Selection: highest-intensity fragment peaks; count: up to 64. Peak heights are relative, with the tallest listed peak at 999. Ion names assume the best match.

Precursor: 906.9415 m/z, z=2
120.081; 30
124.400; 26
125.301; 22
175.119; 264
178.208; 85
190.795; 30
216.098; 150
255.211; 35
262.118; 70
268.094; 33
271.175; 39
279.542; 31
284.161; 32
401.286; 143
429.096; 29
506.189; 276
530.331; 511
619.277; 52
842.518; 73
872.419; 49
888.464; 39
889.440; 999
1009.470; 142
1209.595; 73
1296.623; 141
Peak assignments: 872.419 y7; 1009.470 y8; 1209.595 y10; 1296.623 y11; 216.098 b2; 120.081 F immonium
Match: SQSTLSTVHENFTSFK, probable
Formula: C79H121N21O28 | Matched intensity: 17% | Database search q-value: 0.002 | From protein: Uncharacterized protein LOC113505626 isoform X1 (LOC113505626, A0A7E5WTR7) | Protein positions: 480-495 | Taxon: Trichoplusia ni | Order not fixed by the main ion series: S1-Q2, S3-L5, T7-V8, E10-K16

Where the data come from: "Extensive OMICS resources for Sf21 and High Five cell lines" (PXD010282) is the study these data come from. The study's record names Spodoptera frugiperda and Trichoplusia ni. Protease used: trypsin. Where isotope peaks gave a fragment's charge, it was converted to its singly charged m/z.